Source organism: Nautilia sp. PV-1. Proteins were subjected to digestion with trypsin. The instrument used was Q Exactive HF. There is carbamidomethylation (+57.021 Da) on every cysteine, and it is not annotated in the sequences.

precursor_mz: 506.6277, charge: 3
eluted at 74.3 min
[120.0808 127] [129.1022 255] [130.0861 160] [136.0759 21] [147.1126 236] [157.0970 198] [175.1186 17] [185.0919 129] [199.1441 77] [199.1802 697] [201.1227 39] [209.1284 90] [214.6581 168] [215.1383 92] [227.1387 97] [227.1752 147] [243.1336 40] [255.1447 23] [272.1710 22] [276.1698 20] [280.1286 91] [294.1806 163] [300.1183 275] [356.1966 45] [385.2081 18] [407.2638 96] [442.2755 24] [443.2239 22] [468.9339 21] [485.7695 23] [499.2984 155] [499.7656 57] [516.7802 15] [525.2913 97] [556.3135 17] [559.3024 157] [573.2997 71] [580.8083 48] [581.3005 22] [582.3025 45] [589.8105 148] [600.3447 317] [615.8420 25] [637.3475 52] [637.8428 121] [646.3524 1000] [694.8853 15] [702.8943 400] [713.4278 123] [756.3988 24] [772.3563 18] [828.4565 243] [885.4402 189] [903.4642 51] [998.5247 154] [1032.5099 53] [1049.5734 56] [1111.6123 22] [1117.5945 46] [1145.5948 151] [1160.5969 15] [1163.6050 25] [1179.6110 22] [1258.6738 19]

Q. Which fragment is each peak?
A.
147.1126	y1 +K
294.1806	y2 +F
407.2638	y3 +L
1049.5734	y8
525.2913	y8++
589.8105	y9++ +E
646.3524	y10++ +L
702.8943	y11++ +I
468.9339	y11+++
227.1752	b2 +II
1111.6123	b9
556.3135	b9++
129.1022	y1-H2O
130.0861	y1-NH3
276.1698	y2-H2O
516.7802	y8-NH3++
1160.5969	y9-H2O
580.8083	y9-H2O++
581.3005	y9-NH3++
637.3475	y10-H2O++
637.8428	y10-NH3++
199.1802	a2
215.1383	int LE-CO
243.1336	int LE
120.0808	Imm-F

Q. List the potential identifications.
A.
1. IILENKREDLFK | 99%